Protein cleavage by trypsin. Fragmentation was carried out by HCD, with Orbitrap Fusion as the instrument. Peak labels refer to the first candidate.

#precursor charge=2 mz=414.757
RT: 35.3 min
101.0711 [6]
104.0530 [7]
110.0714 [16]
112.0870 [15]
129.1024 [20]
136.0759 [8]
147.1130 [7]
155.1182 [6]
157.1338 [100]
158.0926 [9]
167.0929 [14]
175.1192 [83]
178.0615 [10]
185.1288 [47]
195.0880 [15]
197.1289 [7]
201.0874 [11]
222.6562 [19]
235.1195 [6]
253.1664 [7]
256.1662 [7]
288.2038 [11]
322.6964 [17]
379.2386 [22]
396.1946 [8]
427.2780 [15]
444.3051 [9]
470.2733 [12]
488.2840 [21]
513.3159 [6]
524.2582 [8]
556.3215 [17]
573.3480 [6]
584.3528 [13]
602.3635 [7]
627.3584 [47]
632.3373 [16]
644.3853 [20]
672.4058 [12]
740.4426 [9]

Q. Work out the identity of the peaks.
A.
m/z 175.12: y1
m/z 444.31: y3
m/z 573.35: y4
m/z 644.39: y5
m/z 322.70: y5++
m/z 379.24: y6++
m/z 185.13: b2
m/z 256.17: b3
m/z 158.09: y1-NH3
m/z 427.28: y3-NH3
m/z 556.32: y4-NH3
m/z 627.36: y5-NH3
m/z 740.44: y6-NH3
m/z 157.13: a2
m/z 201.09: int AE
m/z 470.27: int AEIR
m/z 112.09: imm R-NH3

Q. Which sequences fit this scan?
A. ALAEIRR (confidence 0.99)

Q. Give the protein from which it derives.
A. Tetratricopeptide repeat family protein (HMPREF0397_0782, D5RC47), residues 69 to 75.

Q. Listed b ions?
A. b2 and b3.